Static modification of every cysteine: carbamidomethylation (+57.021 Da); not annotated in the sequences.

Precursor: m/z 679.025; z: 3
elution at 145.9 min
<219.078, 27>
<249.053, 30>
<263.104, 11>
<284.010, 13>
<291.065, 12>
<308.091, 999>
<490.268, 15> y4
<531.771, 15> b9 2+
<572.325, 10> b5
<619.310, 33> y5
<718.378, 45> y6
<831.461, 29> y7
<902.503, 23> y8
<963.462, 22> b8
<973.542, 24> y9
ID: [Carbamyl]-KGFPVFDEVAALVEEVSR (0.25); K[Carbamyl]GFPVFDEVAALVEEVSR (0.10)
Positional isomers that this scan does not fully resolve.

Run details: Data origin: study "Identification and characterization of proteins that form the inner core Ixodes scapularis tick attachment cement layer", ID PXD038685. Organisms in this study: Ixodes scapularis and Oryctolagus cuniculus. Sample details: extract: urea protein extract, trypsin digest. Enzyme: trypsin. Acquired on Q Exactive HF.